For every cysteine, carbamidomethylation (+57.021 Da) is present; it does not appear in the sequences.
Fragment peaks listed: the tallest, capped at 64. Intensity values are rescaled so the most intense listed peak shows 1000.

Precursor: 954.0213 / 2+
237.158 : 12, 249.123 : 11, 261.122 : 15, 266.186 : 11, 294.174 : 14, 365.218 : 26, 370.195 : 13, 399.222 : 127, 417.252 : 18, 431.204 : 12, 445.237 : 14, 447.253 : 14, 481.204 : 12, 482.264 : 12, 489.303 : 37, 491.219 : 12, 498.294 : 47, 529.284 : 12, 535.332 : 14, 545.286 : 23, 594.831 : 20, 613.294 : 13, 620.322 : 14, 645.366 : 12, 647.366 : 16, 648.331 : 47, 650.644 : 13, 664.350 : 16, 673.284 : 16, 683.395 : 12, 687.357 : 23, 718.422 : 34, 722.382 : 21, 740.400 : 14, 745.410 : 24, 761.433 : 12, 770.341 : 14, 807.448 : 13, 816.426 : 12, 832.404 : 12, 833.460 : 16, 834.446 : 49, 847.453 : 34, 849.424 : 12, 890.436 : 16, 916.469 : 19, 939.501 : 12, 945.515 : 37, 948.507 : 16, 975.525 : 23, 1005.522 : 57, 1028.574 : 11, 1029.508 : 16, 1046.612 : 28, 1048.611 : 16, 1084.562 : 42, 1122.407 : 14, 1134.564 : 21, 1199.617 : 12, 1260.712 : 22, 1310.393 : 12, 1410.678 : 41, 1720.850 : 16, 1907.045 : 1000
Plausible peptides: {"KEYGGLNVLVNNAAVAFK": 0.90}
PTMs: none
Error: -1.7 ppm
Share of listed intensity explained: 53%
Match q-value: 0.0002
Source protein: Carbonyl reductase [NADPH] 3 (CBR3, O75828)
Taxon: Homo sapiens
Measured neutral mass: 1906.028 Da
Residues whose order the peaks leave open: K1-L6, N7-V8, L9-V10, N11-A13, F17-K18
Fragment ions: y3 at 365.218 | y4-NH3 at 447.253 | y5 at 535.332 | b6 at 648.331 | b14 2+ at 722.382 | b16 2+ at 807.448 | y8 at 834.446 | p-NH3 2+ at 945.515 | y10 at 1046.612 | p at 1907.045

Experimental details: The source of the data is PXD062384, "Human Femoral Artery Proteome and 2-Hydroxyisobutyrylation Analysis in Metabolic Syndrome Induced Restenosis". Organism(s): Homo sapiens. Protease for the digest: trypsin. Mass spectrometer: timsTOF Pro. These are deconvoluted peaks, so an ion of higher charge, the precursor included, can appear at its 1+ m/z.